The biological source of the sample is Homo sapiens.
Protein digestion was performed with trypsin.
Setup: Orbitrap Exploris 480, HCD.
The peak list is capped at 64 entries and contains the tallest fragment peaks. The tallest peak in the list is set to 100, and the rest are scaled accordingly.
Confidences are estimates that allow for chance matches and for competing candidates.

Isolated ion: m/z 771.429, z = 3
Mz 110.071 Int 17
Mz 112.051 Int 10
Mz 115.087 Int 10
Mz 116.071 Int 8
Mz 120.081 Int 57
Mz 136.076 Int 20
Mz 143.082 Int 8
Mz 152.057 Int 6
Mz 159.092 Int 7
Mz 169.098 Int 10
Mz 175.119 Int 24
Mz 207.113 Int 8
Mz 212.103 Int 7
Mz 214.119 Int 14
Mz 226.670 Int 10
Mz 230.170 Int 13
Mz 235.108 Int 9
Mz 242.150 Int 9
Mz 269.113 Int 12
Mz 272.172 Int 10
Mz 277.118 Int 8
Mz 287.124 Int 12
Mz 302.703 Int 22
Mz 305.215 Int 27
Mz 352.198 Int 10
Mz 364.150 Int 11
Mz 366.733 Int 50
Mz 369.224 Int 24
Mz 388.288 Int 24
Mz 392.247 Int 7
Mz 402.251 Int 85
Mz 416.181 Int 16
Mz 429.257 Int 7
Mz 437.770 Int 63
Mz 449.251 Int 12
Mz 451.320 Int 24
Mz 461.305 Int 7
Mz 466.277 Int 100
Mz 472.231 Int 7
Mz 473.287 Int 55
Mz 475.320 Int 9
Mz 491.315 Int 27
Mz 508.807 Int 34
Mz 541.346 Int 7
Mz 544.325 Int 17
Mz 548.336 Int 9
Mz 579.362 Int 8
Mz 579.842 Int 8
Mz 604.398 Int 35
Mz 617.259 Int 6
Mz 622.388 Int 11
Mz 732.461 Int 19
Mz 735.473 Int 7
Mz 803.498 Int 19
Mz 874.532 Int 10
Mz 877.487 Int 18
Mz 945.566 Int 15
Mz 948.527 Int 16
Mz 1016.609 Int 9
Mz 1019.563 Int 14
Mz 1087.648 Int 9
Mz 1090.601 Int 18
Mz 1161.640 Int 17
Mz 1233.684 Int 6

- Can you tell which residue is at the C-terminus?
  Arginine [R].

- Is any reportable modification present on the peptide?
  Yes. The peptide carries the following: a TMTpro tag on the N-terminus and oxidation on M15.

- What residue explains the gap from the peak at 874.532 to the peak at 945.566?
  It works out to 71.034, which fits alanine (A) (residue mass 71.037).

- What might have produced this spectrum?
  - [TMTpro]-SVLQAAAAAAAAASM[Oxidation]QLPPPR 99%

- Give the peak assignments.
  [(175.119, "y1"), (272.172, "y2"), (369.224, "y3"), (466.277, "y4"), (579.362, "y5"), (392.247, "b1"), (491.315, "b2"), (604.398, "b3"), (732.461, "b4"), (803.498, "b5"), (874.532, "b6"), (945.566, "b7"), (1016.609, "b8"), (1087.648, "b9"), (352.198, "y3-NH3"), (449.251, "y4-NH3"), (877.487, "y8-CH4SO"), (948.527, "y9-CH4SO"), (1019.563, "y10-CH4SO"), (1090.601, "y11-CH4SO"), (1161.640, "y12-CH4SO"), (214.119, "int(AAA)"), (305.215, "intact tag")]

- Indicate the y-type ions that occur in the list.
  y1, y2, y3, y4 and y5.

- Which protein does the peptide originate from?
  TOX high mobility group box family member 4 (TOX4, O94842), residues 422 to 442.

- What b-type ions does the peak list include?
  b1, b2, b3, b4, b5, b6, b7, b8 and b9.